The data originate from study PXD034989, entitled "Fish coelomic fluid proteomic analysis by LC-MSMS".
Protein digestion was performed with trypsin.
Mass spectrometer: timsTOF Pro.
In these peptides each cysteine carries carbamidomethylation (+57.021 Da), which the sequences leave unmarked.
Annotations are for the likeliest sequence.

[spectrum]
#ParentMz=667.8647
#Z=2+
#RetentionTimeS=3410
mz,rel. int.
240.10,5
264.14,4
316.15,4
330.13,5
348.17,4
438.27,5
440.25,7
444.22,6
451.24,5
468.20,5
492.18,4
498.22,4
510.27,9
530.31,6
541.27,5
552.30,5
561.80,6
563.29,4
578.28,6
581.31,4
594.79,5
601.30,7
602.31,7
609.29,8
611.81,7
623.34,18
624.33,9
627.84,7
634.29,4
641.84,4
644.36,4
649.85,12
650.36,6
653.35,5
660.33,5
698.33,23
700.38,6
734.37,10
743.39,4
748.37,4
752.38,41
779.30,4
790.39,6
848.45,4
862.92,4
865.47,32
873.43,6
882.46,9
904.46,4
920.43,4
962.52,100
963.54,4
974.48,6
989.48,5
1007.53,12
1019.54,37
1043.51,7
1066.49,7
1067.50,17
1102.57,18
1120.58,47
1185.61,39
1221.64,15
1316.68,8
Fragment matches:
  552.30 y4
  623.34 y5
  752.38 y6
  865.47 y7
  962.52 y8
  1019.54 y9
  510.27 y9 2+
  1120.58 y10
  1221.64 y11
  734.37 y6-H2O
  848.45 y7-NH3
  1102.57 y10-H2O
  602.31 y11-H2O 2+
  1007.53 b10-H2O
  653.35 PLEAEL internal
Matches:
1) ITTGPLEAELYK (0.99)
Modified residues: none
Chemical formula: C61H99N13O20
Theoretical neutral mass: 1333.7129 Da
Precursor mass error: +1.4 ppm
Share of listed intensity explained: 52%
Bonds covered: 8 of 11
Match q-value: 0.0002
Measured neutral mass: 1333.715 Da
Residues the ladder does not order: E9-K12